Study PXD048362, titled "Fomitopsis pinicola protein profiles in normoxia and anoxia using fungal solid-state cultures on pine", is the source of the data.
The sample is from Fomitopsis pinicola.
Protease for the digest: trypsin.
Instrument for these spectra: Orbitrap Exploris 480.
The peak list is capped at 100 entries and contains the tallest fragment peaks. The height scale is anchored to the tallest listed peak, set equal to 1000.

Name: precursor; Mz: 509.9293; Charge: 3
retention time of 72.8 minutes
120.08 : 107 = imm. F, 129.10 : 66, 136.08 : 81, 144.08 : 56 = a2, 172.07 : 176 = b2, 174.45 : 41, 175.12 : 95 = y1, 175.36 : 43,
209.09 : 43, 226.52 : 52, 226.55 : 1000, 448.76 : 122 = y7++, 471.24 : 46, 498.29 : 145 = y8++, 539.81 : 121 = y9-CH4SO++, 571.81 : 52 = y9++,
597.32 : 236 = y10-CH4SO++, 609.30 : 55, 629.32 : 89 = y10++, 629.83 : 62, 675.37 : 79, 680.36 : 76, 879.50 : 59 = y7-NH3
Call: NGVDM[+15.9949]VFASFIRR 99%
Modifications: oxidation on M5
Chemical formula: C67H106N20O19S
Mass error: -0.2 ppm
Backbone bonds with an ion: 6 of 12
Measured neutral mass: 1526.766 Da